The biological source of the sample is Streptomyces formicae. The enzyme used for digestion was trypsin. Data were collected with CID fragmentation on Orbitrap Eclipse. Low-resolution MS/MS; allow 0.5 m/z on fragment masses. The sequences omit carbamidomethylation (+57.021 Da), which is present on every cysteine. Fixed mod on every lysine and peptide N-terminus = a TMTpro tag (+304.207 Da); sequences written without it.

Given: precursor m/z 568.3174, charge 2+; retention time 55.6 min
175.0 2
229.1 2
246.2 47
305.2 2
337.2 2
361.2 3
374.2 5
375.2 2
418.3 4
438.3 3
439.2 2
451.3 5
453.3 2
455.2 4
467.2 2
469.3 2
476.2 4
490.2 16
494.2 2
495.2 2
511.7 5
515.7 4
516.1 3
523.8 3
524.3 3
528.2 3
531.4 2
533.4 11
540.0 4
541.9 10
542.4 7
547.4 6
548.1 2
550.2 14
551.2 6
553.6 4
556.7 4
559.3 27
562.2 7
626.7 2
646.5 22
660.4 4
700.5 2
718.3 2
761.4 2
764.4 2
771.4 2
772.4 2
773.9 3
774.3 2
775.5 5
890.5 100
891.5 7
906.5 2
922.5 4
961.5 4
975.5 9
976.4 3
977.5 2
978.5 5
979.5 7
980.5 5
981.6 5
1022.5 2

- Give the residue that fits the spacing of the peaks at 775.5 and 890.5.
  The residue matching the gap of 115.0 is aspartate (D), residue mass 115.0.

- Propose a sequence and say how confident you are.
  LLDEDAR [95%]

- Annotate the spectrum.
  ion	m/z
y1 +R	175.0
y2 +A	246.2
y3 +D	361.2
y4 +E	490.2
b1 +L	418.3
b2 +L	531.4
b3 +D	646.5
b4 +E	775.5
b5 +D	890.5
b6 +A	961.5
y2-NH3	229.1
parent-H2O++	559.3
b5 M+1	891.5

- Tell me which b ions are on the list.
  b1, b2, b3, b4, b5 and b6.